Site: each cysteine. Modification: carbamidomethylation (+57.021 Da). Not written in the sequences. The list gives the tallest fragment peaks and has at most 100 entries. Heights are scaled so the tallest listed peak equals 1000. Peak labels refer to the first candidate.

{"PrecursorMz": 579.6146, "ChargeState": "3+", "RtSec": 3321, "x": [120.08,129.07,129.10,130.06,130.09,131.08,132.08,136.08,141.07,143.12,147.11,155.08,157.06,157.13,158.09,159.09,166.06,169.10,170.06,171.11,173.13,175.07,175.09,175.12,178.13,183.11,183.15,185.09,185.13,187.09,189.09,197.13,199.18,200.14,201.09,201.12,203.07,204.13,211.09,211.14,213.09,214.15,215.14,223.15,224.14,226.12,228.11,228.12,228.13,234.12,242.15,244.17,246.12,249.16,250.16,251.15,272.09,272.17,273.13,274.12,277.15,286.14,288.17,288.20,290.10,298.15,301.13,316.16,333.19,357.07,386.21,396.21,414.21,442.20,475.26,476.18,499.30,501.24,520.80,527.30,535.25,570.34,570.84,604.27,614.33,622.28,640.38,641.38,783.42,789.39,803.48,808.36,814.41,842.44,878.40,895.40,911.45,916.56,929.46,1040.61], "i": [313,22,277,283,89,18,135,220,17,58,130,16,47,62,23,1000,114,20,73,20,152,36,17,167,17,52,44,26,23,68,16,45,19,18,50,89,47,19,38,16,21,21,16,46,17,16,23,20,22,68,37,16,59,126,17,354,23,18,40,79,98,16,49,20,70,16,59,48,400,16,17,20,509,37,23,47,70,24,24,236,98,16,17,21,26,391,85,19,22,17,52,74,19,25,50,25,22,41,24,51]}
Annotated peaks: {"immonium W": 159.09, "b3": 414.21, "y2": 333.19, "y5": 622.28, "b2": 251.15, "y1-H2O": 129.10, "b4": 527.30, "immonium Y": 136.08, "LS-CO internal": 173.13, "y1": 147.11, "YI-CO internal": 249.16, "y4": 535.25, "YI internal": 277.15, "y1-NH3": 130.09, "LS internal": 201.12, "b5": 640.38, "SW internal": 274.12, "y6": 808.36, "SDS internal": 290.10, "a4": 499.30, "HY internal": 301.13, "SW-CO internal": 246.12, "LS-H2O internal": 183.11, "y2-NH3": 316.16, "SS-H2O internal": 157.06, "SDSW internal": 476.18, "SD internal": 203.07, "a2": 223.15, "HY-CO internal": 273.13, "SS internal": 175.07, "b7": 842.44, "y7": 895.40, "b8": 929.46, "SDS-H2O internal": 272.09, "b8-H2O": 911.45, "y5-H2O": 604.27, "b3-H2O": 396.21}
Proposed sequence: IHYILSDSWSSDWK, almost certain
Modifications: none
Precursor error: +0.8 ppm
Share of listed intensity explained: 66%
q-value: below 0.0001
Protein's organism: Phaeodactylum tricornutum
Observed mass: 1735.822 Da
Stretches of unproven order: I1-H2, S6-D7, S11-D12

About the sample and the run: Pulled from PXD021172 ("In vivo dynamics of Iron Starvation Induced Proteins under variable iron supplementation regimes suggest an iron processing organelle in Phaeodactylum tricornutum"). Organism(s): Phaeodactylum tricornutum. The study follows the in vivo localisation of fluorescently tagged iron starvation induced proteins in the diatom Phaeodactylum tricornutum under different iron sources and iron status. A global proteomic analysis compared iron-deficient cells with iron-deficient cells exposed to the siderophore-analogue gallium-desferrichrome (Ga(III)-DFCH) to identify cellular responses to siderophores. Experimental condition: material: cells. Proteins were proteolysed with trypsin. Instrument used: Q Exactive Plus.